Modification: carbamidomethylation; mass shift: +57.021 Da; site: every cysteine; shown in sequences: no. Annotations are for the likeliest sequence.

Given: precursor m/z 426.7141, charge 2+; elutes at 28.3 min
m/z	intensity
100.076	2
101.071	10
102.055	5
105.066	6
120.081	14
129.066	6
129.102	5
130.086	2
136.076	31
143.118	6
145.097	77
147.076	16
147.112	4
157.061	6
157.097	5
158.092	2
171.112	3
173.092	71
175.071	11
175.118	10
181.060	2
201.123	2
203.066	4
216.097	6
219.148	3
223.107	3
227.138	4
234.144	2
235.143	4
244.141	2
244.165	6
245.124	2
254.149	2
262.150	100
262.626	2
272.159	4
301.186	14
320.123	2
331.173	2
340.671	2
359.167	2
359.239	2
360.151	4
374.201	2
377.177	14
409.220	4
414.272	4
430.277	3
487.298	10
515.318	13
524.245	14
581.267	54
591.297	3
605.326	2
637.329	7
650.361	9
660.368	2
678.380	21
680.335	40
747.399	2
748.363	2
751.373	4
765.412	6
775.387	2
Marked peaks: 120.08: immonium F, 129.10: internal VG-CO, 143.12: internal AV-CO, 145.10: a(2), 157.10: internal VG, 158.09: y(1)-NH3, 171.11: internal AV, 173.09: b(2), 175.07: internal N[Deamidated]S-CO, 175.12: y(1), 203.07: internal N[Deamidated]S, 244.14: y(2)-H2O, 244.17: a(3), 245.12: y(2)-NH3, 254.15: b(3)-H2O, 262.15: y(2), 262.63: y(4)^2, 272.16: b(3), 320.12: internal GFN[Deamidated], 340.67: y(6)^2, 359.17: y(3)-H2O, 360.15: y(3)-NH3, 377.18: y(3), 524.25: y(4), 581.27: y(5), 680.34: y(6), 751.37: y(7)
Leading candidate: TAVGFN[Deamidated]SR - almost certain, 99%
Modified residues: deamidation on N6; Elemental formula: C36H57N11O13; Monoisotopic mass: 851.4137 Da; Mass error: -0.1 ppm; Matched intensity: 68%; Measured neutral mass: 851.414 Da; Order not shown by the fragments: none

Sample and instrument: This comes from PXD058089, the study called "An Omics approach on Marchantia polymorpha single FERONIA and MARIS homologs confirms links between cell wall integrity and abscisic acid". In terms of species, the sample is from Marchantia polymorpha. Conditions of this sample: run type: fraction series; material: thallus with rhizoids; pooled conditions: Tak-1, Tak-2, Mpfer-1, Mpmri-1; extract: strong cation exchange fractionation; fraction: SCX fraction 5. Digested with trypsin. Tandem mass spectra were obtained on Q Exactive Plus by means of HCD fragmentation.